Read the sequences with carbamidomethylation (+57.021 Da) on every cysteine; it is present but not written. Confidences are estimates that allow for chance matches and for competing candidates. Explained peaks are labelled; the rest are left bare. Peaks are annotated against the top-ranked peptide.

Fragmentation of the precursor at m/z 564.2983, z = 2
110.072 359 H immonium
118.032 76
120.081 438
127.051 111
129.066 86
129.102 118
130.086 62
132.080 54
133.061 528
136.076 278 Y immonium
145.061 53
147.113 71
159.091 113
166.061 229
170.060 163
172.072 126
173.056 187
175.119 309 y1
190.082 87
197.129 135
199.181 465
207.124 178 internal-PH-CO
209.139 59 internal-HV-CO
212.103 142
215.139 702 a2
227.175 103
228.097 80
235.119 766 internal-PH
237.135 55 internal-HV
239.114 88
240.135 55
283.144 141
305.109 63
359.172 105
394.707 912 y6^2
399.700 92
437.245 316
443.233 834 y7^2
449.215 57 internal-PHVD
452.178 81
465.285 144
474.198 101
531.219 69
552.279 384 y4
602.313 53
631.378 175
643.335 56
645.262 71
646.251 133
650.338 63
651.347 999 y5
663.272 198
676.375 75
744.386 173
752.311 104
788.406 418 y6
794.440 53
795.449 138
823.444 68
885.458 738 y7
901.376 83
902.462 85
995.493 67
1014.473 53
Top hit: EIPHVDYVR (0.99)
Elemental formula: C51H78N14O15
Theoretical neutral mass: 1126.5771 Da
Precursor error: +4.4 ppm
Bond coverage: 5 of 8
Taxon: Clostridioides difficile
Neutral mass: 1126.582 Da
Residues the ladder does not order: E1-I2, D6-V8

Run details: Biological source: Clostridioides difficile 630. Sample conditions: strain: 630; material: spores; extract: total spore proteins, urea 8 M. Digestion was done with trypsin. MS2 spectra: HCD, acquired on Q Exactive HF.